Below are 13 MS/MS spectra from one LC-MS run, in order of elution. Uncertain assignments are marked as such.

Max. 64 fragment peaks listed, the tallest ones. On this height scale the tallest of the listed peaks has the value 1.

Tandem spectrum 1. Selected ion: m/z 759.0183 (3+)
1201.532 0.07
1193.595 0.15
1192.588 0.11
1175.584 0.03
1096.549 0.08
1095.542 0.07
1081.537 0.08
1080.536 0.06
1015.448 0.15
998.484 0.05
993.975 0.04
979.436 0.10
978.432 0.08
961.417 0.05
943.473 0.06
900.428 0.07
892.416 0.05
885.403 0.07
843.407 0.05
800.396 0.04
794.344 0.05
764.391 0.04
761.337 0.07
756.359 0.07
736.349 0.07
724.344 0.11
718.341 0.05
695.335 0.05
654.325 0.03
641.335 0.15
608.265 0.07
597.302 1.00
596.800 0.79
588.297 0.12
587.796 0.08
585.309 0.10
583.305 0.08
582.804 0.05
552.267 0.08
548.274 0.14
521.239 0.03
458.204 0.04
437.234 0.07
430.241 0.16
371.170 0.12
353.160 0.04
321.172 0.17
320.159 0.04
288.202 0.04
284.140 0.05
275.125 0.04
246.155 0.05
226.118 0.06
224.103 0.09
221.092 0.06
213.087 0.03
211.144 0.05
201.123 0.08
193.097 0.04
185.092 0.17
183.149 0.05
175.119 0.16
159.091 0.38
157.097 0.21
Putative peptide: SPWSNKYDPPLEDGAM[Carbamidomethyl]PSAR - 0.20; alternatively SPWSNKYDPPLE[Carbamidomethyl]DGAMPSAR - 0.15
The peaks do not settle the modification site.
Marked peaks, taking the likeliest candidate: 175.12 y1 | 246.16 y2 | 430.24 y4 | 185.09 b2 | 371.17 b3 | 458.20 b4 | 978.43 b8 | 1015.45 b18^2+ | 843.41 y15-18^2+ | 900.43 y16-18^2+ | 353.16 b3-18 | 157.10 a2 | 552.27 int. PPLED | 159.09 immonium W

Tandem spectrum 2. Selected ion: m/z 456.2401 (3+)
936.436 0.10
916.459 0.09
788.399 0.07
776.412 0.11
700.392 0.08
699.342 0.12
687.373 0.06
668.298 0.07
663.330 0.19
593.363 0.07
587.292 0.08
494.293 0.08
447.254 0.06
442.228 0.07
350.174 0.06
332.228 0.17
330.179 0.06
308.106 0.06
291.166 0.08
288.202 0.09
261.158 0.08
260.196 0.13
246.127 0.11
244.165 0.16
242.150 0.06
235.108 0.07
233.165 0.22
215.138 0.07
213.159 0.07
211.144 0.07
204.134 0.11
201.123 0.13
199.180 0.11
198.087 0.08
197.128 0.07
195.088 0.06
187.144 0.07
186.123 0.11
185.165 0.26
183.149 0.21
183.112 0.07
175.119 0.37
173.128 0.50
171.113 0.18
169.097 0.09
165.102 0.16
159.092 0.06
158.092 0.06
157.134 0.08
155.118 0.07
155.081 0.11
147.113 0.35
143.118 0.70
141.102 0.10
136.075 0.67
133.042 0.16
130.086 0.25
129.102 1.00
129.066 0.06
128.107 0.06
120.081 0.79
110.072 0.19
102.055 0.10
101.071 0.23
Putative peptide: AVLFC[Carbamidomethyl]LSEDK[Carbamidomethyl]K - 0.75
Marked peaks: 147.11 y1 | 332.23 y2 | 447.25 y3 | 663.33 y5 | 776.41 y6 | 936.44 y7 | 171.11 b2 | 129.10 y1-18 | 130.09 y1-17 | 143.12 a2 | 102.06 immonium E | 120.08 immonium F | 133.04 immonium C(cam)

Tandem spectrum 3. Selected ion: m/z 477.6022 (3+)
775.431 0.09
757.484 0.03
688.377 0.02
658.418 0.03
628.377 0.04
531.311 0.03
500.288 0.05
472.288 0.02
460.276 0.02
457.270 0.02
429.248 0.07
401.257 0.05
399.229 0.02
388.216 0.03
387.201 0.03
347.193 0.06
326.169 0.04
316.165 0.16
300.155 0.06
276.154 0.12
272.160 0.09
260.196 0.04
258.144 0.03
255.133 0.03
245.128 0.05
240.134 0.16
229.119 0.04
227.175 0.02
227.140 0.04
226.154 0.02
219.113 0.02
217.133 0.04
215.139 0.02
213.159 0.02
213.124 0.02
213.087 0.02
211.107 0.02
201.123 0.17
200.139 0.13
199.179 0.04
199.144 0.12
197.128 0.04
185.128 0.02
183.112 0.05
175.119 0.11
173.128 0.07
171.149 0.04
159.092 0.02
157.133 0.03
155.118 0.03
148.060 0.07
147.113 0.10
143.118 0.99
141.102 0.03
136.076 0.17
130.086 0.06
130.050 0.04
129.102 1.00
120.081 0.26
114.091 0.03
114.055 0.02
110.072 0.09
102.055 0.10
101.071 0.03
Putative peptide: [Carbamidomethyl]-IEVEKPFAIAKE - 0.70
Marked peaks: 148.06 y1 | 276.15 y2 | 347.19 y3 | 460.28 y4 | 531.31 y5 | 775.43 y7 | 388.22 y7^2+ | 300.16 b2 | 399.23 b3 | 130.05 y1-18 | 258.14 y2-18 | 143.12 a1 | 272.16 a2 | 316.17 int. PFA | 429.25 int. PFAI | 500.29 int. PFAIA | 628.38 int. PFAIAK | 102.06 immonium E | 120.08 immonium F

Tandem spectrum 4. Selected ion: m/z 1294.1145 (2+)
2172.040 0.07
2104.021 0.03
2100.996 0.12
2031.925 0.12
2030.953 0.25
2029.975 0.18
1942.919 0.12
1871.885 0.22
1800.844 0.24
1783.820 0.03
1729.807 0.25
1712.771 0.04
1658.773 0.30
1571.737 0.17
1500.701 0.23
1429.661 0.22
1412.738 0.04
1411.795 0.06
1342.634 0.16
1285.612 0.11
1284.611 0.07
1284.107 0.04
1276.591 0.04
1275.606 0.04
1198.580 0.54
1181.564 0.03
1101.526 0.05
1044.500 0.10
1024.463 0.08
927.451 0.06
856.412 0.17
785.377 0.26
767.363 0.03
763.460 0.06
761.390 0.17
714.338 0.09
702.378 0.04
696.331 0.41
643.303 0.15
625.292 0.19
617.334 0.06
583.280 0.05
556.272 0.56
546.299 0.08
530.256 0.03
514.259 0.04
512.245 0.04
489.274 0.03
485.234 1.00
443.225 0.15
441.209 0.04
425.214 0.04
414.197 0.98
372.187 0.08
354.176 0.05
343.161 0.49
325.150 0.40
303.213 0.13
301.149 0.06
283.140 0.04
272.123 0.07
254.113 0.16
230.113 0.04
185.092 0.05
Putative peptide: no reliable match

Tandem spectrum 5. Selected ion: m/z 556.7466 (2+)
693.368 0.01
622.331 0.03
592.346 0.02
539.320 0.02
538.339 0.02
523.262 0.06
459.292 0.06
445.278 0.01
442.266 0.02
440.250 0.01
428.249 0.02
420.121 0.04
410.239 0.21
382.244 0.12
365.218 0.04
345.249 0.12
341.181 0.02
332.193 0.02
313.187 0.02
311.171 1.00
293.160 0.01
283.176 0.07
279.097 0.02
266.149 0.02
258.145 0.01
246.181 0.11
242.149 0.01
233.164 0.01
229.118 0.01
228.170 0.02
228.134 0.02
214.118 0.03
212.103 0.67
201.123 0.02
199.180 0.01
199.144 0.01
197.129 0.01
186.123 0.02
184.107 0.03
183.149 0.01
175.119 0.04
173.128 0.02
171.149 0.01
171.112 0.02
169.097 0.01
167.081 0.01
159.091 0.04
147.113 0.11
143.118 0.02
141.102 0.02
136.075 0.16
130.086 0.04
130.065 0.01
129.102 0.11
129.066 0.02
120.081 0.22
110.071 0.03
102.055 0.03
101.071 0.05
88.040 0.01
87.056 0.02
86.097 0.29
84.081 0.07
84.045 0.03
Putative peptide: C[Pyro-carbamidomethyl]EFAVGYQR - 0.30
Marked peaks: 175.12 y1 | 523.26 y4 | 622.33 y5 | 693.37 y6 | 420.12 b3 | 84.05 immonium E-18 | 101.07 immonium Q | 102.06 immonium E | 120.08 immonium F | 136.08 immonium Y

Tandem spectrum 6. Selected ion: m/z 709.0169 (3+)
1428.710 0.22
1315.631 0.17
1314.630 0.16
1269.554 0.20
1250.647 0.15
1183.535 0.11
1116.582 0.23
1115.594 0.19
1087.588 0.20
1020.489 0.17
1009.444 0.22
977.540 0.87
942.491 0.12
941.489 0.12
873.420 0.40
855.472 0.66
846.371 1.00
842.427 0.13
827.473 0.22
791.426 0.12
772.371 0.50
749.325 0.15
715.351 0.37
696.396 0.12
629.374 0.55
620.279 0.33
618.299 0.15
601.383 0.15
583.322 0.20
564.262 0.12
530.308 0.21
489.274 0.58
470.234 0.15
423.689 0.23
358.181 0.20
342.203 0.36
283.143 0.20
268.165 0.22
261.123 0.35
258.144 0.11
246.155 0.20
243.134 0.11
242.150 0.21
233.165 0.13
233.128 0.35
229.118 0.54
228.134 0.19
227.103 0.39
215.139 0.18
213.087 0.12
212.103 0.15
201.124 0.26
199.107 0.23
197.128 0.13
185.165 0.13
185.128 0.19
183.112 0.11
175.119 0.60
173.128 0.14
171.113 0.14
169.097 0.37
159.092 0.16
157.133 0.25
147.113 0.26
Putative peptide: VQKEDIEVYFTGPGWEAR with an M+1 precursor - 0.90
Order not shown by the fragments: V1-Q2, K3-E7, G14-E16
Marked peaks: 175.12 y1 | 246.16 y2 | 618.30 y5 | 715.35 y6 | 358.18 y6^2+ | 772.37 y7 | 873.42 y8 | 1020.49 y9 | 228.13 b2 | 842.43 b7 | 941.49 b8 | 212.10 int. GPG | 342.20 int. IEV | 159.09 immonium W | 942.49 b8 isotope

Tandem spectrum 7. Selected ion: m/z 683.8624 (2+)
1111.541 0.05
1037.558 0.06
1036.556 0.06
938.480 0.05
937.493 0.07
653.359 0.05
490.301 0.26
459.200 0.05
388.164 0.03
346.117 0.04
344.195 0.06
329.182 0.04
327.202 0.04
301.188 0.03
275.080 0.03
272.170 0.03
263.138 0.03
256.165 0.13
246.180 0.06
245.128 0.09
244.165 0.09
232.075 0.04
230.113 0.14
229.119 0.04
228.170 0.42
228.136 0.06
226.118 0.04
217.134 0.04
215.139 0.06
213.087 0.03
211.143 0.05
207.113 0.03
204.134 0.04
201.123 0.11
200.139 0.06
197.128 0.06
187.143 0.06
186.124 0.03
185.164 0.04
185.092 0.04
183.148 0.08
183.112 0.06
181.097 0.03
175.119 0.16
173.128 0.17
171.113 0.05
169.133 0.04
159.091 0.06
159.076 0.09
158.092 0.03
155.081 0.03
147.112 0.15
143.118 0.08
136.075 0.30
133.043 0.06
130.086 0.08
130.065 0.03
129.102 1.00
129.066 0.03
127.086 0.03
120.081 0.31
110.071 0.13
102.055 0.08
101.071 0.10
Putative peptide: [Carbamidomethyl]-VVAC[Carbamidomethyl]NLYPFVK - 0.75
Marked peaks: 147.11 y1 | 246.18 y2 | 490.30 y4 | 653.36 y5 | 256.17 b2 | 327.20 b3 | 130.09 y1-17 | 129.10 a1 | 228.17 a2 | 143.12 int. VA-28 | 171.11 int. VA | 217.13 int. PF-28 | 232.08 int. AC[Carbamidomethyl] | 245.13 int. PF | 275.08 int. C[Carbamidomethyl]N | 344.20 int. PFV | 346.12 int. AC[Carbamidomethyl]N | 388.16 int. C[Carbamidomethyl]NL | 459.20 int. AC[Carbamidomethyl]NL | 120.08 immonium F | 133.04 immonium C(cam) | 136.08 immonium Y

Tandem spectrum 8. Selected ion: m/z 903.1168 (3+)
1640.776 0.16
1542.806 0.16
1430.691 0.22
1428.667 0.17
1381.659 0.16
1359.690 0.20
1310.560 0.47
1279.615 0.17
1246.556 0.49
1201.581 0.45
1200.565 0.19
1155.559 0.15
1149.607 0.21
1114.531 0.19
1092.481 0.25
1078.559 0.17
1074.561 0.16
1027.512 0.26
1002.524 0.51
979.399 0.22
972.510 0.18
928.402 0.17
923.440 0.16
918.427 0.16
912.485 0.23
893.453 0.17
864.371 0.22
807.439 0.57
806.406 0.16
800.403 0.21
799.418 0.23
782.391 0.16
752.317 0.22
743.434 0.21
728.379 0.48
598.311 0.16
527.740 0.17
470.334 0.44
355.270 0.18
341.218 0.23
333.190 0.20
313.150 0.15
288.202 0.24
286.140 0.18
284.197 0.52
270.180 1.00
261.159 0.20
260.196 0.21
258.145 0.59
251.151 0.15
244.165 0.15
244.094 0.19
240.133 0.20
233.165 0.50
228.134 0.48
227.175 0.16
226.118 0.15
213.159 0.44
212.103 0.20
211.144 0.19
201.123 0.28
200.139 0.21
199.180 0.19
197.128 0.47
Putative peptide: unassigned

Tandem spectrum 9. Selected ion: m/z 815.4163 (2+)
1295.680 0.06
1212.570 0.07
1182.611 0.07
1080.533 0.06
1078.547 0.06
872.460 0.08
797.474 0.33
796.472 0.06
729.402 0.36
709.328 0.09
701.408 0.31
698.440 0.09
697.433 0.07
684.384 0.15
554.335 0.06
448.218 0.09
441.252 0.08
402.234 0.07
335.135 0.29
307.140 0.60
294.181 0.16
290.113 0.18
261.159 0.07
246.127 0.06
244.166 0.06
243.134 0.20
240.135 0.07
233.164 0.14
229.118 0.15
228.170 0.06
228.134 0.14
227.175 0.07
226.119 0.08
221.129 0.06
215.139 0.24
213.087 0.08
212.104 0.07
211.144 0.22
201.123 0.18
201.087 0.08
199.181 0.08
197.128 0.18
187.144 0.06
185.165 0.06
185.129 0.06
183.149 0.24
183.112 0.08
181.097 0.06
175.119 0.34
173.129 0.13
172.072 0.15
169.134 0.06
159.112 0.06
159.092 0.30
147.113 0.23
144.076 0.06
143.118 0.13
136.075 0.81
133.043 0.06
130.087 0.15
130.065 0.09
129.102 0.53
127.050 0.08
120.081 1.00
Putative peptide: [Carbamidomethyl]-NYIVEDGDIIFFK - 0.90
Error: +5.8 ppm
Order not shown by the fragments: V4-I9
Marked peaks: 147.11 y1 | 294.18 y2 | 441.25 y3 | 554.34 y4 | 1182.61 y10 | 1295.68 y11 | 172.07 b1 | 335.14 b2 | 448.22 b3 | 129.10 y1-18 | 130.09 y1-17 | 144.08 a1 | 307.14 a2 | 120.08 immonium F | 136.08 immonium Y

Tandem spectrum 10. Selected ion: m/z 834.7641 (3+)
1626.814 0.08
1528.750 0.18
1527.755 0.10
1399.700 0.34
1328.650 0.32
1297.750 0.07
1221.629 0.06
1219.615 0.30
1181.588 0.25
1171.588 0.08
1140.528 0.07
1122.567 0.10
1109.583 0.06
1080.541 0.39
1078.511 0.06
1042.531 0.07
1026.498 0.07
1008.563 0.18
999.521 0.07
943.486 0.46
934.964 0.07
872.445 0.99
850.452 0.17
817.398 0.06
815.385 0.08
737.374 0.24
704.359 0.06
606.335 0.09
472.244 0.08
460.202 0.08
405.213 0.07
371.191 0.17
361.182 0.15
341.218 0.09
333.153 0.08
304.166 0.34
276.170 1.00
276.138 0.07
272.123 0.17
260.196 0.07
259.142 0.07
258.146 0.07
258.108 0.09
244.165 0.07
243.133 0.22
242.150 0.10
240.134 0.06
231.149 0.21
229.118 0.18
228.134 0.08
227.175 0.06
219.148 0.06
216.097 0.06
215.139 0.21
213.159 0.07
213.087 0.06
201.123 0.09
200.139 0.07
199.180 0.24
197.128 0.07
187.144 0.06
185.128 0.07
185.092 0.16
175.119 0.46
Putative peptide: [Carbamidomethyl]-VFTTQELVQAFTHAPATLEADR - 0.65
Marked peaks: 175.12 y1 | 361.18 y3 | 704.36 y6 | 872.45 y8 | 943.49 y9 | 472.24 y9^2+ | 1080.54 y10 | 1181.59 y11 | 1328.65 y12 | 1399.70 y13 | 1527.76 y14 | 1626.81 y15 | 934.96 y17^2+ | 304.17 b2 | 405.21 b3 | 276.17 a2 | 187.14 int. TL-28 | 197.13 int. TL-18 | 200.14 int. VQ-28 | 213.16 int. LV | 215.14 int. TL | 228.13 int. VQ | 240.13 int. APA | 243.13 int. EL | 258.11 int. QE | 341.22 int. LVQ | 371.19 int. QEL | 460.20 int. TTQE

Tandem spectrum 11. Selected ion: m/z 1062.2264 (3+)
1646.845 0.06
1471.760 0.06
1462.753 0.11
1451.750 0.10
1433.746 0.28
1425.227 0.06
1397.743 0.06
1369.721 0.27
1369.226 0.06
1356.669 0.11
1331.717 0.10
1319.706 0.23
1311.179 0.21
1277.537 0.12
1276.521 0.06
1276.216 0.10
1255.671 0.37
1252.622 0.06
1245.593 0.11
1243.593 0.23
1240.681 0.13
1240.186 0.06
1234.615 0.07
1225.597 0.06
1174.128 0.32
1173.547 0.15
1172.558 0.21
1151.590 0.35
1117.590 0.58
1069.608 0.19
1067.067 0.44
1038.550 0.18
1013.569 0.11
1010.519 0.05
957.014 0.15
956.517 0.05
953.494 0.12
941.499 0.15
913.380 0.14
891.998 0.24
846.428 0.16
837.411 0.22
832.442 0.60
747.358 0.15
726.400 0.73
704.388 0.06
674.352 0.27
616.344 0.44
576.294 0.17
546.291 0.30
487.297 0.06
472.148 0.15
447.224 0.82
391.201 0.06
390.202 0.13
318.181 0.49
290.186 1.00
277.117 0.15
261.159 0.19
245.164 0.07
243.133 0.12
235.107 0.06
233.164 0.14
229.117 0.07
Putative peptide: GVSFDQAN[Deamidated]NLLIEPARIEEEELTLTILR - 0.35; alternatively GVSFDQANN[Deamidated]LLIEPARIEEEELTLTILR - 0.25
The peaks do not settle the modification site.
Marked peaks, taking the likeliest candidate: 892.00 y15^2+ | 956.52 y16^2+ | 1069.61 y18^2+ | 1240.68 y21^2+ | 1276.22 y22^2+ | 1397.74 y24^2+ | 391.20 b4 | 1331.72 y23-17^2+ | 1462.75 y25-17^2+

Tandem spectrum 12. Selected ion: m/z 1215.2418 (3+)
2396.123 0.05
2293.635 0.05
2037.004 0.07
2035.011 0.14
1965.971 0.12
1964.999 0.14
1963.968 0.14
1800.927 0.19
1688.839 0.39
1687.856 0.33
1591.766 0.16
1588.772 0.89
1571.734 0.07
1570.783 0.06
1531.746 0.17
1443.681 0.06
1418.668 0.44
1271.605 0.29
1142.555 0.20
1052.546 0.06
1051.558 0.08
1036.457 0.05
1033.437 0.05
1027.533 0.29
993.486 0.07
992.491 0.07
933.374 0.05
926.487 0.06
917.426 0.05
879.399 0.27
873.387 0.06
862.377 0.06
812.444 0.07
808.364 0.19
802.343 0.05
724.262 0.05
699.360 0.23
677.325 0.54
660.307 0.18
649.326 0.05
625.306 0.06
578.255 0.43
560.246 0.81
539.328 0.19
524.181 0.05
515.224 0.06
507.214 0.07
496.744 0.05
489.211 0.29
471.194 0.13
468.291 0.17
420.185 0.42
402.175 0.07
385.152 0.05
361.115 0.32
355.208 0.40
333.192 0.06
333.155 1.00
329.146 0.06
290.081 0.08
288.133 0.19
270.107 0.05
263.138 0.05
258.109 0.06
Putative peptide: [Carbamidomethyl]-FQSSAVMALQEAC[Carbamidomethyl]EAYLVGLFEDTNLC[Carbamidomethyl]AIHAK - 0.75
Marked peaks: 355.21 y3 | 468.29 y4 | 539.33 y5 | 699.36 y6 | 812.44 y7 | 926.49 y8 | 1027.53 y9 | 1142.56 y10 | 1271.61 y11 | 1418.67 y12 | 1531.75 y13 | 1588.77 y14 | 1687.86 y15 | 1800.93 y16 | 1963.97 y17 | 2035.01 y18 | 333.16 b2 | 420.19 b3 | 507.21 b4 | 578.26 b5 | 677.33 b6 | 808.36 b7 | 879.40 b8 | 992.49 b9 | 1570.78 y14-18 | 1571.73 y14-17 | 402.18 b3-18 | 489.21 b4-18 | 560.25 b5-18 | 862.38 b8-17 | 649.33 a6 | 258.11 int. QE | 290.08 int. C[Carbamidomethyl]E | 329.15 int. QEA | 361.12 int. EAC[Carbamidomethyl] | 524.18 int. C[Carbamidomethyl]EAY | 993.49 b9 isotope

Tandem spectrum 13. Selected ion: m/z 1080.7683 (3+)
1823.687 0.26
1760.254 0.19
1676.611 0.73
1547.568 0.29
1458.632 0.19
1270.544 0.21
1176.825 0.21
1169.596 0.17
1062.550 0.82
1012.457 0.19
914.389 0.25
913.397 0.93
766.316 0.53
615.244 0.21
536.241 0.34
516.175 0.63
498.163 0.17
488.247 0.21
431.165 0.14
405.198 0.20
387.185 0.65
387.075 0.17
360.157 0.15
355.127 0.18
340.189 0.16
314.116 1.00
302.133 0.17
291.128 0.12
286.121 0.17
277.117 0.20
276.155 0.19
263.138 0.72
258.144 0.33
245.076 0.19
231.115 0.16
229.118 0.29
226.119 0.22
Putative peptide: C[Pyro-carbamidomethyl]AVSDVEMQEHYDEFFEEVFTEMEEK - 0.70
Marked peaks: 276.16 y2 | 405.20 y3 | 536.24 y4 | 913.40 y7 | 1012.46 y8 | 1270.54 y10 | 314.12 b3 | 516.18 b5 | 615.24 b6 | 1547.57 b13 | 1676.61 b14 | 1823.69 b15 | 258.14 y2-18 | 387.19 y3-18 | 498.16 b5-18 | 286.12 a3 | 229.12 int. VE | 245.08 int. DE | 277.12 int. EF | 302.13 int. VSD | 360.16 int. VEM

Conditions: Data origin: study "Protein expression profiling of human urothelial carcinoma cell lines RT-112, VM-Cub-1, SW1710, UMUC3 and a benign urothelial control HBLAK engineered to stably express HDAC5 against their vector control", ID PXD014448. The material is from Homo sapiens. The study examines how stable lentiviral overexpression of HDAC5 changes the proteome of four urothelial carcinoma cell lines (RT112, VM-Cub-1, SW1710, UM-UC-3), each compared with its vector-only control. A benign immortalized urothelial cell line (HBLAK) with vector only was included as a non-cancerous reference. Cells lysed in urea/thiourea/CHAPS buffer, proteins stacked in acrylamide gel, in-gel trypsin digestion; label-free LC-MS on Ultimate 3000 RSLC with 2 h gradient and Q Exactive Plus, data-dependent top10; MaxQuant LFQ. The sample: strain: UM-UC-3; material: cultured cells; genotype: empty vector control; health: urothelial carcinoma; medium: DMEM GlutaMAX with 10% fetal calf serum. enzyme=trypsin. Fragmentation type: HCD.